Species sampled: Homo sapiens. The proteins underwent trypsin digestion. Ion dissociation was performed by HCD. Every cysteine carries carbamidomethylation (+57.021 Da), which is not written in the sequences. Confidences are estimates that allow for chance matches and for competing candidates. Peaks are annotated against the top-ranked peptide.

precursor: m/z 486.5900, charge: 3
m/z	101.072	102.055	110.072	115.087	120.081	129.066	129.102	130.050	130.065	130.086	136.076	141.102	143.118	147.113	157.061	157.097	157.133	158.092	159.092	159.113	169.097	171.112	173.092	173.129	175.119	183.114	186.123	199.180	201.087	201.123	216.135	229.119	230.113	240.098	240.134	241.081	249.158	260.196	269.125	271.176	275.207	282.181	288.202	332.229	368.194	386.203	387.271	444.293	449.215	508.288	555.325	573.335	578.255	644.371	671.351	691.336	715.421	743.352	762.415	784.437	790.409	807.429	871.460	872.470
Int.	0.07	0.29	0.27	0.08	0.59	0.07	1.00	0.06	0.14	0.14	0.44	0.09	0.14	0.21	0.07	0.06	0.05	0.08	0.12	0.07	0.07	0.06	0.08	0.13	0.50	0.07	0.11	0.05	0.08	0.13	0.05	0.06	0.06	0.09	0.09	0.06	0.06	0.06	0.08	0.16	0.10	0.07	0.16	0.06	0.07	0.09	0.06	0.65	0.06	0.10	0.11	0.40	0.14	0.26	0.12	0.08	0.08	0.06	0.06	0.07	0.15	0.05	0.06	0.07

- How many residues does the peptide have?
  Number of residues: 14.

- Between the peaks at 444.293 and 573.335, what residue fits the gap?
  The residue mass of glutamate (E) is 129.043, which matches the gap of 129.042.

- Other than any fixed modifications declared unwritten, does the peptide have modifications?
  No, none to report.

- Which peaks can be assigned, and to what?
  175.119 is y1; 288.202 is y2; 387.271 is y3; 444.293 is y4; 573.335 is y5; 644.371 is y6; 157.097 is b2; 386.203 is b4; 743.352 is b7; 158.092 is y1-NH3; 271.176 is y2-NH3; 555.325 is y5-H2O; 240.134 is b3-H2O; 368.194 is b4-H2O; 129.102 is a2; 173.092 is internal EA-CO; 201.087 is internal EA; 201.123 is internal VE-CO; 229.119 is internal VE; 230.113 is internal TQ; 101.072 is imm Q; 102.055 is imm E

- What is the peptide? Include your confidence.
  VGTQVEEAAEGVLR (almost certain)

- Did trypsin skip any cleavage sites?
  Zero.

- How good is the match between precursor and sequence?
  The calculated value is m/z 486.5913, and the resulting error is -2.7 ppm.

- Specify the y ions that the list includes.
  y1, y2, y3, y4, y5 and y6.